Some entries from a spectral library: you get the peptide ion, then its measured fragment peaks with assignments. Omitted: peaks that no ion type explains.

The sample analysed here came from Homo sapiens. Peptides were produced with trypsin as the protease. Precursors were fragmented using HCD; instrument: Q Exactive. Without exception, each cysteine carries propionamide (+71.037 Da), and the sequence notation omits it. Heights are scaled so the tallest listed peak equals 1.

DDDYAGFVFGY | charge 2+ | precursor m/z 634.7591
88.040  0.06 (a1)
101.071  0.07 (AG-CO internal)
120.081  1.00 (immonium F)
129.066  0.03 (AG internal)
136.076  0.73 (immonium Y)
177.102  0.10 (GF-CO internal)
182.081  0.60 (y1)
203.066  0.06 (a2)
205.097  0.23 (GF internal)
207.113  0.03 (YA-CO internal)
219.149  0.15 (FV-CO internal)
231.061  0.15 (b2)
235.107  0.07 (YA internal)
239.102  0.42 (y2)
247.144  0.13 (FV internal)
251.103  0.08 (DY-CO internal)
276.134  0.09 (AGF internal)
279.097  0.05 (DY internal)
292.129  0.03 (YAG internal)
304.165  0.09 (GFV internal)
328.078  0.02 (b3-H2O)
346.088  0.26 (b3)
350.136  0.04 (DYA internal)
375.200  0.04 (AGFV internal)
386.170  0.11 (y3)
394.124  0.04 (DDY internal)
407.156  0.03 (DYAG internal)
465.160  0.02 (DDYA internal)
481.156  0.03 (a4)
509.151  0.03 (b4)
580.187  0.03 (b5)
619.201  0.03 (b6-H2O)
637.212  0.04 (b6)
766.267  0.02 (b7-H2O)
784.278  0.03 (b7)
Confidence in the match: 99%

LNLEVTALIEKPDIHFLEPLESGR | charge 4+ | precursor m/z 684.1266
200.140  0.34 (a2)
211.107  0.31 (b2-NH3)
228.134  1.00 (b2)
286.177  0.16 (TAL internal)
319.174  0.13 (y3)
357.177  0.14 (NLE internal)
453.242  0.22 (b4-NH3)
544.278  0.17 (y5-NH3)
592.804  0.14 (y10(2+))
649.346  0.15 (y11(2+))
658.352  0.88 (y6)
755.387  0.32 (y13(2+))
769.386  0.14 (y7-H2O)
787.394  0.40 (y7)
819.446  0.16 (y14(2+))
819.943  0.18 (y14(2+) isotope)
883.955  0.21 (y15(2+))
900.481  0.76 (y8)
940.503  0.24 (y16(2+))
997.045  0.16 (y17(2+))
1032.546  0.15 (y18(2+))
1047.550  0.63 (y9)
1083.084  0.13 (y19(2+))
1184.612  0.25 (y10)
1509.765  0.42 (y13)
Confidence in the match: 98%

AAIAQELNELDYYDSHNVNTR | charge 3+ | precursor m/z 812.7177
175.119  0.88 (y1)
256.165  1.00 (b3)
276.166  0.86 (y2)
327.202  0.31 (b4)
329.146  0.35 (AQE internal)
339.165  0.18 (ELN-H2O internal)
353.181  0.19 (QEL-H2O internal)
357.175  0.48 (ELN internal)
371.192  0.42 (QEL internal)
390.209  0.37 (y3)
489.279  0.20 (y4)
603.321  0.55 (y5)
692.299  0.27 (y11(2+))
740.378  0.38 (y6)
748.836  0.29 (y12(2+))
827.411  0.96 (y7)
870.389  0.32 (y14(2+))
926.924  0.18 (y15(2+))
927.430  0.23 (y15(2+) isotope)
942.438  0.86 (y8)
991.451  0.21 (y16(2+))
1046.466  0.19 (y17-H2O(2+))
1055.476  0.20 (y17(2+))
1105.501  0.82 (y9)
1268.569  0.72 (y10)
1383.592  0.84 (y11)
1496.677  0.43 (y12)
1625.725  0.18 (y13)
Confidence in the match: 99%